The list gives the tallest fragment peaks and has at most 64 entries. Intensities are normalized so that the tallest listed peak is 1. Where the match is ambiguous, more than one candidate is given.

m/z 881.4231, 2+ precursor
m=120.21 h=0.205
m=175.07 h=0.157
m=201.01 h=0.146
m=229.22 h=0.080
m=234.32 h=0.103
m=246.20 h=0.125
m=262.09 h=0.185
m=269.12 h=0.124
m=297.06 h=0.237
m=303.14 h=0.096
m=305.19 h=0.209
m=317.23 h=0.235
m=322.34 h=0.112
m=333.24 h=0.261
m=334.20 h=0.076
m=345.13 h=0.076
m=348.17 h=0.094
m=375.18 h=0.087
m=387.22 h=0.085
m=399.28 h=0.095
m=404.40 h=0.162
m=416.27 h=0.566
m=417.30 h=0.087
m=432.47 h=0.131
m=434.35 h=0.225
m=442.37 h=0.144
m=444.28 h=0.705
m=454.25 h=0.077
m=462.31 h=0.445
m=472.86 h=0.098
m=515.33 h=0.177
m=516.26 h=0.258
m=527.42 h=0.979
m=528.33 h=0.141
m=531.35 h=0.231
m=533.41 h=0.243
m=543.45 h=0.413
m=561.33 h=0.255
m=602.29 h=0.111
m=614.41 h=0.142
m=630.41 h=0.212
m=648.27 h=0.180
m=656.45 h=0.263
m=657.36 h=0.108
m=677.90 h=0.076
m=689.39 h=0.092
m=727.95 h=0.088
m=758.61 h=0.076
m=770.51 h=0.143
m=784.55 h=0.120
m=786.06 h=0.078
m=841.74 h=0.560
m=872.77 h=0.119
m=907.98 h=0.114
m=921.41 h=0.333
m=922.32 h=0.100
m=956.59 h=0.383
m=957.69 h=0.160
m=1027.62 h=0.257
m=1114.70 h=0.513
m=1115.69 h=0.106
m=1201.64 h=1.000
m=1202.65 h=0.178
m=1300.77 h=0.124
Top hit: EAGGFVSSADGGAEPLAAR - 99%
Mass error: -0.7 ppm | Intensity explained: 65% | Measured neutral mass: 1760.832 Da
Peak annotations: 1201.64 -> y13, 527.42 -> y5, 444.28 -> b5-18, 841.74 -> y9, 1114.70 -> y12, 462.31 -> b5, 543.45 -> b6-18, 956.59 -> y10, 921.41 -> b10, 656.45 -> y6, 1027.62 -> y11, 561.33 -> b6, 533.41 -> a6, 317.23 -> y3, 434.35 -> a5, 630.41 -> b7-18, 120.21 -> imm. F, 648.27 -> b7, 1202.65 -> y13 isotope, 957.69 -> y10 isotope, 175.07 -> y1, 528.33 -> y5 isotope, 246.20 -> y2, 1300.77 -> y14, 784.55 -> y8, 872.77 -> p-18^2+, 657.36 -> y6 isotope, 1115.69 -> y12 isotope, 922.32 -> b10 isotope, 229.22 -> y2-17

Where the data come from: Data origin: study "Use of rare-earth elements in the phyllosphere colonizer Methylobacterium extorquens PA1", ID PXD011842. The sample under study is from Methylorubrum extorquens PA1. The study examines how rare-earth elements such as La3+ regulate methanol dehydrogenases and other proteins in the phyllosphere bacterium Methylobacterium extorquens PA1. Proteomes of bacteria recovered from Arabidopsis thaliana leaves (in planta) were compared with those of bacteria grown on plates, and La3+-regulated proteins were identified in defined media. Experimental condition: strain: PA1; material: bacterial cells. Peptides were produced with trypsin as the protease. Fragment spectra were generated by HCD and measured on Orbitrap Fusion. Fragment tolerance: 0.5 m/z.